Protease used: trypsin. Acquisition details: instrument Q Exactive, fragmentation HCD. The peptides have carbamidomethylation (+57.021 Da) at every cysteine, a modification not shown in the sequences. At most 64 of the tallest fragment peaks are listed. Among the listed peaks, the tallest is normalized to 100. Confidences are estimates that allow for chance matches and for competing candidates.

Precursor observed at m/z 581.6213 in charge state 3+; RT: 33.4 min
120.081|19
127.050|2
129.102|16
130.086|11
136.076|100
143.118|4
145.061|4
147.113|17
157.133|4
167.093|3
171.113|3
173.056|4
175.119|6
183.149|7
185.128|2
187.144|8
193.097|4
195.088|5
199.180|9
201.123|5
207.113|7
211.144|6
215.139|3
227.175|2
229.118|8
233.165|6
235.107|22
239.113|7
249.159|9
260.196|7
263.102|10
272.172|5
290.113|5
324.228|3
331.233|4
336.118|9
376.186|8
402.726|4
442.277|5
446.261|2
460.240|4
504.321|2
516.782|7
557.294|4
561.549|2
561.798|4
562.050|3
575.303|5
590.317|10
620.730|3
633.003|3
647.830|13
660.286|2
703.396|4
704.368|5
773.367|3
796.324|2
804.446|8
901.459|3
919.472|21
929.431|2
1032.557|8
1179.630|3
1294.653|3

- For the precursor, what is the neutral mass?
  Using (m/z − 1.00728) × 3, the mass is 1741.842 Da.

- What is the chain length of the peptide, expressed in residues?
  The peptide has 15 residues.

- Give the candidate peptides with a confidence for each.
  DGYIDFIDTKEDALK
Chance of being right: 99%

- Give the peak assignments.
  147.113 is y1 +K; 260.196 is y2 +L; 331.233 is y3 +A; 446.261 is y4 +D; 575.303 is y5 +E; 703.396 is y6 +K; 804.446 is y7 +T; 402.726 is y7 2+; 919.472 is y8 +D; 460.240 is y8 2+; 1032.557 is y9 +I; 516.782 is y9 2+; 1179.630 is y10 +F; 590.317 is y10 2+; 1294.653 is y11 +D; 647.830 is y11 2+; 704.368 is y12 2+ +I; 173.056 is b2 +DG; 336.118 is b3 +Y; 129.102 is y1-H2O; 130.086 is y1-NH3; 557.294 is y5-H2O; 901.459 is y8-H2O; 145.061 is a2; 157.133 is int(AL-CO); 185.128 is int(AL); 201.123 is int(ID-CO); 229.118 is int(ID); 235.107 is int(DF-CO); 263.102 is int(DF); 376.186 is int(IDF); 120.081 is imm F; 136.076 is imm Y